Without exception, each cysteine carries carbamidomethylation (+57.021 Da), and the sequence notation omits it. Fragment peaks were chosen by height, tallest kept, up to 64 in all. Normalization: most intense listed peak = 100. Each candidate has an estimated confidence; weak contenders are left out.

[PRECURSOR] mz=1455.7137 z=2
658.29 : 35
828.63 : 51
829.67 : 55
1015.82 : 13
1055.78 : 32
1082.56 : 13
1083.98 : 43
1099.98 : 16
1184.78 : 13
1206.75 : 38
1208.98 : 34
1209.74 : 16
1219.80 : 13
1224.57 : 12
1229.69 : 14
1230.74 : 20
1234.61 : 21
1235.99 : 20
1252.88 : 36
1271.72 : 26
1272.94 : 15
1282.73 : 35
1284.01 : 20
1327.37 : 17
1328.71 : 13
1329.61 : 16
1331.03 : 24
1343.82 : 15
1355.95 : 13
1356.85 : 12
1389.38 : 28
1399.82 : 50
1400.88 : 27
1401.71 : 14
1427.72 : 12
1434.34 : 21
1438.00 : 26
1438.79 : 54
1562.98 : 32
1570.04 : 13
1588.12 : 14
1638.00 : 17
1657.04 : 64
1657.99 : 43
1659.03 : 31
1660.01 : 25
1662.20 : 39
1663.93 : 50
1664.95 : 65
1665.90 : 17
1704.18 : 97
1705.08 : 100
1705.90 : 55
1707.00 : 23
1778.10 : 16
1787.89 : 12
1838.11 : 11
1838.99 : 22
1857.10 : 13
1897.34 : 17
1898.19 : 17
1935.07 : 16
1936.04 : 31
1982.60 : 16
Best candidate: FNANIDTEAGTITYGASENIGIAVDTPR [90%]
Elemental formula: C125H196N34O46 | Calculated monoisotopic mass: 2909.4043 Da | Error: +2.9 ppm | Explained intensity: 22% | Cleavages seen: 9 of 27 | From protein: Dihydrolipoamide acyltransferase (L860_08340, A0A9X5R0G5) | Protein positions: 246-273 | Protein's organism: Cutibacterium granulosum | Precursor neutral mass: 2909.413 Da
Labelled peaks:
658.29  y6
828.63  y8
1055.78  y10
1184.78  y11
1271.72  y12
1399.82  y14
1562.98  y15
1663.93  y16
1935.07  y19
1229.69  b12-H2O
1230.74  b12-NH3
1838.99  b18-NH3
1219.80  a12
1400.88  y14 isotope

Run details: Species: Cutibacterium granulosum DSM 20700. Cleaved with trypsin. For these measurements the instrument was Orbitrap Fusion Lumos and fragmentation was done by CID. Fragments were measured at unit resolution, so match them within 0.5 m/z.